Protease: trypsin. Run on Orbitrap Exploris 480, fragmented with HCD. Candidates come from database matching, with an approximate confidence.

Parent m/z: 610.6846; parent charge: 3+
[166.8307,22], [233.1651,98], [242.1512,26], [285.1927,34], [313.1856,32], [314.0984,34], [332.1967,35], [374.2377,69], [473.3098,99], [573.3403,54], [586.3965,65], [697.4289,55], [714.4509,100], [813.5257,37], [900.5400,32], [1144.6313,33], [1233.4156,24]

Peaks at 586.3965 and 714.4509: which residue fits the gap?
The match is glutamine (Q): gap 128.0544, residue mass 128.0586.

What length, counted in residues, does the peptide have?
Its length is 17 residues.

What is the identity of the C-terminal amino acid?
Lysine (K).

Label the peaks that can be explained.
y(3) +NLK (374.2377), y(4) +V (473.3098), y(5) +I (586.3965), y(6) +Q (714.4509), y(7) +V (813.5257), y(8) +S (900.5400), y(10) +DE (1144.6313), b(3) +FLA (332.1967), b(6) +AGL (573.3403), y(6)-NH3 (697.4289), a(2) (233.1651), int(QI) (242.1512), int(LAAG) (313.1856)

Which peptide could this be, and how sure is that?
1) FLAAGLIDESVQIVNLK (99%)

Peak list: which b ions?
b3 and b6.

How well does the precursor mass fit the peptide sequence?
The m/z should be 610.6839 in theory, so the error is +1.2 ppm.